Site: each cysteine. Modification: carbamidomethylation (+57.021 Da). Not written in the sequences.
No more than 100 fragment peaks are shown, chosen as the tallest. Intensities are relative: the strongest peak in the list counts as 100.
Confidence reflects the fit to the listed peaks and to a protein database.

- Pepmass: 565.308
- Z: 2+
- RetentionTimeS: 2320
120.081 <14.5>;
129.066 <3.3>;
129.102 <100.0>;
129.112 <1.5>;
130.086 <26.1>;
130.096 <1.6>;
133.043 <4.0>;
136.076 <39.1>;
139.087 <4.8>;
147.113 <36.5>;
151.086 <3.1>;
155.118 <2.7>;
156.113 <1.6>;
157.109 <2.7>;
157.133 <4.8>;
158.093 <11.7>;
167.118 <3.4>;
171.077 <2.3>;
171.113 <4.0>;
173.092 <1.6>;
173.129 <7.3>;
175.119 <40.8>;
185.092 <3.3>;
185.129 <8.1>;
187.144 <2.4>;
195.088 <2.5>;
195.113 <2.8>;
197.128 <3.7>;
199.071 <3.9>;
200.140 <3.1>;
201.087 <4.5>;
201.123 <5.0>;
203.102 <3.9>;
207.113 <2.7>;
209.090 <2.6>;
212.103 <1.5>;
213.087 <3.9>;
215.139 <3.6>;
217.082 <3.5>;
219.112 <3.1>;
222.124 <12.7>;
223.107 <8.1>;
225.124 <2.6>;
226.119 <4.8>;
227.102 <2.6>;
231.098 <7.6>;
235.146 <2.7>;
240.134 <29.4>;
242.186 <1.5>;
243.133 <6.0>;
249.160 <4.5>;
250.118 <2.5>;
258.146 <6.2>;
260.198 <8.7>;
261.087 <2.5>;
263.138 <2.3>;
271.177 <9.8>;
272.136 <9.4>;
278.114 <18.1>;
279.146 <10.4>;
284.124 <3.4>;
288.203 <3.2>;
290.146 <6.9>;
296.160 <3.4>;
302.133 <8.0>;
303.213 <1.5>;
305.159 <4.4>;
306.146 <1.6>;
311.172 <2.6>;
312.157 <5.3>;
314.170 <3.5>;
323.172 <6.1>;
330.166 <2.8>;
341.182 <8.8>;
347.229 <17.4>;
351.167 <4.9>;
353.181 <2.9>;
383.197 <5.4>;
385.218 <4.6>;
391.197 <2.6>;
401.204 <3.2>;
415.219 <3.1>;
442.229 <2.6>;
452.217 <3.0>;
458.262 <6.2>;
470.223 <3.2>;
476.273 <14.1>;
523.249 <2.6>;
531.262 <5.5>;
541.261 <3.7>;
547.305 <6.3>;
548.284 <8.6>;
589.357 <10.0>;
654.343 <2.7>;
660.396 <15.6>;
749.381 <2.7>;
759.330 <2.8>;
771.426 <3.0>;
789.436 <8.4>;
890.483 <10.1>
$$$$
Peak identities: 147.11: y1 | 260.20: y2 | 347.23: y3 | 476.27: y4 | 589.36: y5 | 660.40: y6 | 789.44: y7 | 890.48: y8 | 240.13: b2 | 341.18: b3 | 470.22: b4 | 541.26: b5 | 654.34: b6 | 129.10: y1-18 | 130.09: y1-17 | 242.19: y2-18 | 458.26: y4-18 | 771.43: y7-18 | 222.12: b2-18 | 223.11: b2-17 | 323.17: b3-18 | 452.22: b4-18 | 523.25: b5-18 | 383.20: b7-18^2 | 442.23: a4 | 284.12: int. TEA-18 | 296.16: int. EAI-18 | 302.13: int. TEA | 312.16: int. IES-18 | 314.17: int. EAI | 330.17: int. IES | 401.20: int. AIES | 415.22: int. TEAI
Candidate: [Gln->pyro-Glu]-QKTEAIESIK 0.99
Modifications: cyclisation to pyroglutamate on the N-terminus | Monoisotopic mass: 1128.6027 Da | Intensity explained: 50% | Backbone bonds with an ion: 8 of 9 | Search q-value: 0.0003 | Source protein: Large ribosomal subunit protein uL10 (rplJ, Q73JJ5) | Stretches of unproven order: Q1-K2

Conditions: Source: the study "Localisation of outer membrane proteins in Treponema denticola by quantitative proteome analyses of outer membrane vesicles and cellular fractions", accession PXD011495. The sample under study is from Treponema denticola ATCC 35405. Recorded for this sample: strain: ATCC 35405. The digestion used trypsin. The measurements used Q Exactive as the mass spectrometer and HCD for fragmentation.